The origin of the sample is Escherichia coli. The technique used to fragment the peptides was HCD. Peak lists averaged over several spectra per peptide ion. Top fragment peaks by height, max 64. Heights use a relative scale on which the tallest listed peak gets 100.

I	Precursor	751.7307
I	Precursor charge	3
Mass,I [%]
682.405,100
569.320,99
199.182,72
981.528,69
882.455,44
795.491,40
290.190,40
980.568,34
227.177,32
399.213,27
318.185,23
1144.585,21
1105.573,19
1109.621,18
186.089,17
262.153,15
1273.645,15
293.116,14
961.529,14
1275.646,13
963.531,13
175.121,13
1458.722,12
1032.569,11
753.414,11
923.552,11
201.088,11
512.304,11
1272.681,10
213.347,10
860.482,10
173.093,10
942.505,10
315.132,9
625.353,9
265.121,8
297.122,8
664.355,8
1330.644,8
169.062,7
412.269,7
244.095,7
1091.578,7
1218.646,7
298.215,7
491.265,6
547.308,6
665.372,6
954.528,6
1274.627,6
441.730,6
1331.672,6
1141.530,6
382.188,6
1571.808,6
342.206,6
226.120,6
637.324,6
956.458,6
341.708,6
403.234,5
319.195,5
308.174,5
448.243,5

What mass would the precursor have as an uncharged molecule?
With 1.00728 as the proton mass, (m/z − 1.00728) × 3 = 2252.170 Da.

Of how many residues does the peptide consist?
The peptide has 20 residues.

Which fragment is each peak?
175.12 = y1 +R, 262.15 = y2 +S, 399.21 = y3 +H, 512.30 = y4 +I, 569.32 = y5 +G, 682.41 = y6 +I, 341.71 = y6^2, 795.49 = y7 +I, 923.55 = y8 +Q, 980.57 = y9 +G, 1109.62 = y10 +E, 1272.68 = y11 +Y, 318.19 = b2 +(cam)-LF, 625.35 = b5 +LGH, 753.41 = b7 +GA, 882.46 = b8 +E, 441.73 = b8^2, 981.53 = b9 +V, 491.27 = b9^2, 1144.59 = b10 +Y, 1273.65 = b11 +E, 637.32 = b11^2, 1330.64 = b12 +G, 1458.72 = b13 +Q, 1571.81 = b14 +I, 382.19 = y3-17, 665.37 = y6-17, 664.36 = b6-18, 290.19 = a2, 173.09 = int AE-28, 186.09 = int GQ, 199.18 = int II-28, 201.09 = int AE, 227.18 = int II, 265.12 = int YE-28, 293.12 = int YE, 297.12 = int EGQ-18, 308.17 = int LGH, 315.13 = int EGQ, 1274.63 = b11 isotope

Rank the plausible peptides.
(cam)-LFLGHGAEVYEGQIIGIHSR (95%); else LFLGH(cam)GAEVYEGQIIGIHSR (5%)

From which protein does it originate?
Large ribosomal subunit assembly factor BipA (bipA, P0DTT0), residues 510 to 529.